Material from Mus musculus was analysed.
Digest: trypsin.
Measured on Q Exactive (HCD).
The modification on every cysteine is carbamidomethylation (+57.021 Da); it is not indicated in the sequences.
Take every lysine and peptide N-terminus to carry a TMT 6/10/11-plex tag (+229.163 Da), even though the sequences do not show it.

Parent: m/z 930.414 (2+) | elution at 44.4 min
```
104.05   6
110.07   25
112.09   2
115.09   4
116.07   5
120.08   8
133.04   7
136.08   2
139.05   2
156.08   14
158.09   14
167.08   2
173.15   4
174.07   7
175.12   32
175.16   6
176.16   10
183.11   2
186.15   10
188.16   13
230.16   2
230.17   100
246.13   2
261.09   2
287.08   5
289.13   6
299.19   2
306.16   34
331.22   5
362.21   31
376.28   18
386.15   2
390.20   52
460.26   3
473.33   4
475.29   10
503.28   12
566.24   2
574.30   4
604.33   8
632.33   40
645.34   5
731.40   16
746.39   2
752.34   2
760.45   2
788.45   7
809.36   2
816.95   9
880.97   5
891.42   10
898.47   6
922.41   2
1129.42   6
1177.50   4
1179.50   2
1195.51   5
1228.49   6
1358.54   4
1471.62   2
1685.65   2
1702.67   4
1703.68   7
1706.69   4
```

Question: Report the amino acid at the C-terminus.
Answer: That is arginine (R).

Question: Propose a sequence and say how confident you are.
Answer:
1) CIEVCCGSVMEMR, probability 99%

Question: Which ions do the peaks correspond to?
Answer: 175.12 y1+ +R | 306.16 y2+ +M | 566.24 y4+ +ME | 752.34 y6+ +SV | 809.36 y7+ +G | 1129.42 y9+ +CC | 1228.49 y10+ +V | 390.20 b1+ +C | 503.28 b2+ +I | 632.33 b3+ +E | 731.40 b4+ +V | 891.42 b5+ +C | 1195.51 b8+ +CGS | 158.09 y1-NH3+ | 289.13 y2-NH3+ | 1177.50 b8-H2O+ | 362.21 a1+ | 475.29 a2+ | 604.33 a3+ | 261.09 ME internal | 104.05 imm M | 112.09 imm R-NH3 | 133.04 imm C(cam) | 230.17 tag ion

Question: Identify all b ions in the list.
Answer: b1, b2, b3, b4, b5 and b8.

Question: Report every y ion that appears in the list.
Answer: y1, y2, y4, y6, y7, y9 and y10.

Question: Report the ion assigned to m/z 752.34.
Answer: The identity of the m/z 752.34 peak is y6+: the last 6 residues (SVMEMR), charge 1+.